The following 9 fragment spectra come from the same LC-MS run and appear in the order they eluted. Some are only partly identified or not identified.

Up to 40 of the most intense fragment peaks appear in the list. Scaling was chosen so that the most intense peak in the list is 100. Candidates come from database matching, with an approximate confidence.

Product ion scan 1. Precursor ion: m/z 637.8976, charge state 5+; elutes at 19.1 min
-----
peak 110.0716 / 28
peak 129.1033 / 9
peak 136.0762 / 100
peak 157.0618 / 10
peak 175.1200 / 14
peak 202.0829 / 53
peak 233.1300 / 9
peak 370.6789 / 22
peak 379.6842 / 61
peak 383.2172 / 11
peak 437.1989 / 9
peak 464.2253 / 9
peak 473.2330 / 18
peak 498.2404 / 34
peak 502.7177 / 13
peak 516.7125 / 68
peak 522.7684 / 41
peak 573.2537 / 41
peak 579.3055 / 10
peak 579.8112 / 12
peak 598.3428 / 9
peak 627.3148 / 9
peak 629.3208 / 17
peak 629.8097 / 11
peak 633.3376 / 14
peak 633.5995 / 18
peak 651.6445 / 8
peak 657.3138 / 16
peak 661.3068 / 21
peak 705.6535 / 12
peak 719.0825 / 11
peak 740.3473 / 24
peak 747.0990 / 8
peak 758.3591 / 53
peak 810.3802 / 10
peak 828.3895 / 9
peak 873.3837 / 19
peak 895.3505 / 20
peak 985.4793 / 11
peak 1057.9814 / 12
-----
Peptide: no reliable match

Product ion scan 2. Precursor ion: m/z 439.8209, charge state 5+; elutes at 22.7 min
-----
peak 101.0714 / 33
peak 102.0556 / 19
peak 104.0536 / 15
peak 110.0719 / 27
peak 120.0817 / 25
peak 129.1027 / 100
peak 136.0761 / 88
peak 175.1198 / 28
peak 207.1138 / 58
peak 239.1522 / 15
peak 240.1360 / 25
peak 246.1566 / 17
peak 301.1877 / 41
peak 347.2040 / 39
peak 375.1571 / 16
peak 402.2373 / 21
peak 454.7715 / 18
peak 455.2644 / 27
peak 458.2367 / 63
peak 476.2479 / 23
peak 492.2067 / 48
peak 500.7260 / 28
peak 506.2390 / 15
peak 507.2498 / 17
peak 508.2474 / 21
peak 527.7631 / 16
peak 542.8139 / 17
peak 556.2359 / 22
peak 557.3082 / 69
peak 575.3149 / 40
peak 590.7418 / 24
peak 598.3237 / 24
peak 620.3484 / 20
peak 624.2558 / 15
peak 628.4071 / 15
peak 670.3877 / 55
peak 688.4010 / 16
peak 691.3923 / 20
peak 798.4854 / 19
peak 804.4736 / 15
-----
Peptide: no reliable match

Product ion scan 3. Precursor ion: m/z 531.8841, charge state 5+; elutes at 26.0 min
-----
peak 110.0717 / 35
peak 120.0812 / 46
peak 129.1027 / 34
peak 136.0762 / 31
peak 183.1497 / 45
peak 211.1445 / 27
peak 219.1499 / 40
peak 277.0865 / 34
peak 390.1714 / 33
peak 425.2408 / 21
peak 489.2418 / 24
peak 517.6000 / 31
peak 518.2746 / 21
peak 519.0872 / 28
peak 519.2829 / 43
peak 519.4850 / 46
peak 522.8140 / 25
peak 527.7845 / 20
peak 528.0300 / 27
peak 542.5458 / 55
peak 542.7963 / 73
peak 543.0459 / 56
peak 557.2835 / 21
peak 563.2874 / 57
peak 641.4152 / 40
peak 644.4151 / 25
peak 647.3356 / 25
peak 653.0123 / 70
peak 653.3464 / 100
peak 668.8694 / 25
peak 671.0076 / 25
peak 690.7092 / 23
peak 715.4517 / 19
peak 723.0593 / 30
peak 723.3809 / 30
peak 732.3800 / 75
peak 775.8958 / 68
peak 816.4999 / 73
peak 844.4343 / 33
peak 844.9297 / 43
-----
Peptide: no reliable match

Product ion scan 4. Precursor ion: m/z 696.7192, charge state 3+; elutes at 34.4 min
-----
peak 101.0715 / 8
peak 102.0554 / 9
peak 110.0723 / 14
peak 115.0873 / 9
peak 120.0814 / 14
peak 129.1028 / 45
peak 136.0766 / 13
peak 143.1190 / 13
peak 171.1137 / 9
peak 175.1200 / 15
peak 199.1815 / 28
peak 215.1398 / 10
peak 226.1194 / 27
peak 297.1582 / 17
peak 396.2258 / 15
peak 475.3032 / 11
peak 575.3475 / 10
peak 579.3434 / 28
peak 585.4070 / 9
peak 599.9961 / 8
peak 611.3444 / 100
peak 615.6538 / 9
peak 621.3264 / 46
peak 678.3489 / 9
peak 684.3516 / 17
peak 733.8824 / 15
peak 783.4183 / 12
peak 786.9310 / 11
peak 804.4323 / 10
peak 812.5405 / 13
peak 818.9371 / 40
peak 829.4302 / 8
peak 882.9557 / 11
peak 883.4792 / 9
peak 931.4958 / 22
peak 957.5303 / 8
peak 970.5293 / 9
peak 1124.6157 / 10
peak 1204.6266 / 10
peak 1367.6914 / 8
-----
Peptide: unassigned

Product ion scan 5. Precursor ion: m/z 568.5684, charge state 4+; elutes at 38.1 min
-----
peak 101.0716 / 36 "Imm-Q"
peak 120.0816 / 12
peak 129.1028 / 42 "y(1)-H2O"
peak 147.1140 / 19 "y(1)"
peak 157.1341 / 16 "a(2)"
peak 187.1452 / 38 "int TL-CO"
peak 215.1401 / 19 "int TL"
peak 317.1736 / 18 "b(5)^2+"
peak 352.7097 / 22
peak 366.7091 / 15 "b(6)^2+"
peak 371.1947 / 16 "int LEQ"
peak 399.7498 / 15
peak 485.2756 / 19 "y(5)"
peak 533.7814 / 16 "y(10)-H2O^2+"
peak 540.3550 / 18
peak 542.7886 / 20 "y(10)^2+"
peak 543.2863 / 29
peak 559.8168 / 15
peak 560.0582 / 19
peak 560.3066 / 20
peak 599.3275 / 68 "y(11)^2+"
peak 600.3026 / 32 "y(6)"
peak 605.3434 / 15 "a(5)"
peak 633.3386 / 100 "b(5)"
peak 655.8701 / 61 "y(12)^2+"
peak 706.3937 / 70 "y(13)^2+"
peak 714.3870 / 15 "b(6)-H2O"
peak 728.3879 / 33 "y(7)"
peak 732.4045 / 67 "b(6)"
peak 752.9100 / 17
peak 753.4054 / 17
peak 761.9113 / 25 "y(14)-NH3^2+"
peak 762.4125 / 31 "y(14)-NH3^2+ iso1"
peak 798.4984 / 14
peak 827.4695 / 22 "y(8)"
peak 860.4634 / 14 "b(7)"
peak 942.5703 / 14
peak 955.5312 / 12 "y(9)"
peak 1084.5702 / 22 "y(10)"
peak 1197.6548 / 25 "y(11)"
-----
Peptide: LARYEVQTLLEQVKDLD[-18.0106]GAK 75%; alternatively LARYEVQTLLEQVKD[-18.0106]LDGAK 5%

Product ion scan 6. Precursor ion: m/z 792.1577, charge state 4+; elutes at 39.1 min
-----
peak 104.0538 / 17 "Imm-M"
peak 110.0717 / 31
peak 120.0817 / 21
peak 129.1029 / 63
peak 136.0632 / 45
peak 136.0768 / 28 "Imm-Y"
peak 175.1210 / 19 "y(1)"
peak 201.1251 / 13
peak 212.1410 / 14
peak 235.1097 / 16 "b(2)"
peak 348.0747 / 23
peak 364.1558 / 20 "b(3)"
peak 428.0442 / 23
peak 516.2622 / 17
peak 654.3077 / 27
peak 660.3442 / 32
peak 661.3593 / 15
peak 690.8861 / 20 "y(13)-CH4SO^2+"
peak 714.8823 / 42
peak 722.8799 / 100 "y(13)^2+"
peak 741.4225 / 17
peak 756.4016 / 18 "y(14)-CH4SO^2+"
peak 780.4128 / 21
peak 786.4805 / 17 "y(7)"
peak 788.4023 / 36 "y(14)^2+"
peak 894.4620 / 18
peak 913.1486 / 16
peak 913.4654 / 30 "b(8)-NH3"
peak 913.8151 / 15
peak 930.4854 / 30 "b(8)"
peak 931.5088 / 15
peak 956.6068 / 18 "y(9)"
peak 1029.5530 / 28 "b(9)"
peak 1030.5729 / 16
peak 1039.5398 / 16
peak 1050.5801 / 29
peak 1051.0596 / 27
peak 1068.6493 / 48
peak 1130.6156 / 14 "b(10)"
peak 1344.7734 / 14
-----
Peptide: YAELKPDIVTMDITMPEM[+15.9949]DGIEAVKAIR 55%; alternatively YAELKPDIVTMDITM[+15.9949]PEMDGIEAVKAIR 25%; alternatively YAELKPDIVTM[+15.9949]DITMPEMDGIEAVKAIR 5%

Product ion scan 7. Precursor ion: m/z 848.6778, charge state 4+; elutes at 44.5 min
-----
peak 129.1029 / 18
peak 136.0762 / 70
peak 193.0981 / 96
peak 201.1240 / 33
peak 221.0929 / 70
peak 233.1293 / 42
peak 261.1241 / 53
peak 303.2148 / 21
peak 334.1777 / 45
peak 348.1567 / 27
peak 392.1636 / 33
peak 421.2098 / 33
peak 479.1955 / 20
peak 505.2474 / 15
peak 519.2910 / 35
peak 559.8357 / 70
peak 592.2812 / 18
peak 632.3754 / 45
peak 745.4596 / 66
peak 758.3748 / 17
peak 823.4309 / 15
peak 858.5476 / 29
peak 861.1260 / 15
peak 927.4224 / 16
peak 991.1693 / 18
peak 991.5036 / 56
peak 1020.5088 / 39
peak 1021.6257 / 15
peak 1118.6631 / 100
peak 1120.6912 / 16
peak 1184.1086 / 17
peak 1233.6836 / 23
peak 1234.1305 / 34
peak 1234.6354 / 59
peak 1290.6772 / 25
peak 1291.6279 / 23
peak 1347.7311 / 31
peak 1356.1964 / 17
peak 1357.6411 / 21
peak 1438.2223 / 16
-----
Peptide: no reliable match

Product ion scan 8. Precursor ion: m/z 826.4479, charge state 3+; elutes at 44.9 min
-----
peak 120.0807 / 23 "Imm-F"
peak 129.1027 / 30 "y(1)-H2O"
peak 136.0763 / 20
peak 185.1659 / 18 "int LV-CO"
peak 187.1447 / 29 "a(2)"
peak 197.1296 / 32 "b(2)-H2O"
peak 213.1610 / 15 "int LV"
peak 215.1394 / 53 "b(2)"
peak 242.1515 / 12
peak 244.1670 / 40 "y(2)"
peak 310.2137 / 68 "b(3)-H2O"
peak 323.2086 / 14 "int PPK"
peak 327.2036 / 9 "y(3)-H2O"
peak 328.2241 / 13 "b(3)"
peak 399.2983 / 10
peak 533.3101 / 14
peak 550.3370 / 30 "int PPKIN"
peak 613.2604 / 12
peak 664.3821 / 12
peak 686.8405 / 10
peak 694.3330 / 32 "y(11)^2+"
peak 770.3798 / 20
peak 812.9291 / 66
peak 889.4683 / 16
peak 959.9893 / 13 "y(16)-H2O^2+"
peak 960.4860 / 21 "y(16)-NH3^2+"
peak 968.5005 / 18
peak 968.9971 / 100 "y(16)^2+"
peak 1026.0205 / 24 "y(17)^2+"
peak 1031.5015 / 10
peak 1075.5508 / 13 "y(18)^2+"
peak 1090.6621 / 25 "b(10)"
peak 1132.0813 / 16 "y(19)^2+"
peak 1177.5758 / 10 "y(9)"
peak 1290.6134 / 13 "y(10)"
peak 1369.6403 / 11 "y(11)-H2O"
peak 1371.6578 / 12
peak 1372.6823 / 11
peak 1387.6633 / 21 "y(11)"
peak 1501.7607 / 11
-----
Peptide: ITLVNPPKINPP[+15.9949]FDEFFFTPK 35%

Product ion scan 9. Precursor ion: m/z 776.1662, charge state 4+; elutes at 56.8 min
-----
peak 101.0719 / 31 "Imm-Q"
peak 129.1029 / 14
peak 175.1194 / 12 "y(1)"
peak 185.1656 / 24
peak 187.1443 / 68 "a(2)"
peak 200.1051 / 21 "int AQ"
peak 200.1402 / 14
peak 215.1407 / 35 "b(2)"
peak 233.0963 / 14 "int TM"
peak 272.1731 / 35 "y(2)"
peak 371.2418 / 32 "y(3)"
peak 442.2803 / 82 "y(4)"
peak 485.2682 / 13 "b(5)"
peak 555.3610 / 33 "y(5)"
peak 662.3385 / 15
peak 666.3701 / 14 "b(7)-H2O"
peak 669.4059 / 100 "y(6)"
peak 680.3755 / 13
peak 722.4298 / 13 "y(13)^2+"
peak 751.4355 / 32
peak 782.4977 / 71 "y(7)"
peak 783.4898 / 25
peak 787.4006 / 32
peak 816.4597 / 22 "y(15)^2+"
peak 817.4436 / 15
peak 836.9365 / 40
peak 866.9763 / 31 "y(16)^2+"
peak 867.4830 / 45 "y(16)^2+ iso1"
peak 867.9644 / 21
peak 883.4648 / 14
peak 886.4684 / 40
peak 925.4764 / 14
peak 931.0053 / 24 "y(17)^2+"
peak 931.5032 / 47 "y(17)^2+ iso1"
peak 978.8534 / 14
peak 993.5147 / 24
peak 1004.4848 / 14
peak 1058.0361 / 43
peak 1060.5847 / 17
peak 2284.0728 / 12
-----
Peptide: TLAQAQALDDTLQTMGIQLDAVINIAVPR, carrying a sodium ion in place of a proton (+21.982 Da) at an undetermined site 40%

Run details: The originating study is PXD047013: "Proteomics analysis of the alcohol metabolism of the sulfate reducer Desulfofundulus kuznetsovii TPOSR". Sample from Desulfofundulus sp. TPOSR. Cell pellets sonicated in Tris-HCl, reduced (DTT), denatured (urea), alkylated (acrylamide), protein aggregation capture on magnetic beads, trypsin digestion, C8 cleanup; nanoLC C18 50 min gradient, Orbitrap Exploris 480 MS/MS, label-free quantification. The sample: strain: TPOSR (DSM 110707); genome: GCF_011393055.1; material: cells; treatment: lactate (20 mM) as electron donor; time: mid-exponential phase. Digestion enzyme: trypsin. Peptides were fragmented with HCD and the spectra were recorded on Orbitrap Exploris 480.